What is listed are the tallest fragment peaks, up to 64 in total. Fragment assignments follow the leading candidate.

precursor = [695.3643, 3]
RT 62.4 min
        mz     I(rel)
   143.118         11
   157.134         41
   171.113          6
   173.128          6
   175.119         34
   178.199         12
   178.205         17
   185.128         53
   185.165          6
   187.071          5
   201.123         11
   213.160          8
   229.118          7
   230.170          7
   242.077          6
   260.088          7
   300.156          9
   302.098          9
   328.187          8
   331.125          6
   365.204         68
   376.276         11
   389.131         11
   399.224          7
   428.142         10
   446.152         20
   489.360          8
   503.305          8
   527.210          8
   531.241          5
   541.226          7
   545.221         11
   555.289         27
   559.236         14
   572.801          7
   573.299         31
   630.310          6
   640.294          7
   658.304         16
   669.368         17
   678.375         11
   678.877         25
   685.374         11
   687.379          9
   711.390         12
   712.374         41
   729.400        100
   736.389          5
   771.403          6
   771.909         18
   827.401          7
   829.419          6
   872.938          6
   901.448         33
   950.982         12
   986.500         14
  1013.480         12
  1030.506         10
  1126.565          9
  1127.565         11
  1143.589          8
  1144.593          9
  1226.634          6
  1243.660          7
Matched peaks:
mz,ion
175.119,y1
503.305,y4
729.400,y6
365.204,y6++
1030.506,y8
1143.589,y9
678.375,y11++
771.403,y13++
185.128,b2
711.390,y6-H2O
712.374,y6-NH3
827.401,y7-NH3
1013.480,y8-NH3
1126.565,y9-NH3
669.368,y11-H2O++
157.134,a2
143.118,internal AV-CO
171.113,internal AV
185.165,internal IV-CO
187.071,internal DA
201.123,internal DI-CO
213.160,internal IV
229.118,internal DI
242.077,internal GSD-H2O
260.088,internal GSD
300.156,internal ADI
302.098,internal DAD
328.187,internal DIV
331.125,internal GSDA
389.131,internal SDAD
399.224,internal ADIV
555.289,internal PEATR
1127.565,y9-NH3 isotope
1144.593,y9 isotope
First choice: IAVGSDADIVIWDPEATRR [highly likely, 90%]
Molecular formula: C91H146N26O30
Calculated mass: 2083.0698 Da
Protein: Dihydropyrimidinase (Dpys, Q9EQF5)
Order not shown by the fragments: I1-A2, V3-D6, A7-D8, I9-V10, W12-D13, P14-E15, A16-R18

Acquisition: Organism of origin: Mus musculus. Recorded for this sample: run type: fraction series; material: liver; genotype: Hlcs floxed; time: 24 h fasted; tmt mix: eGFP-injected control and iCre-injected Hlcs liver knockout; fraction: 22. Enzymatic digestion was performed using trypsin. Measured on Orbitrap Fusion Lumos (HCD).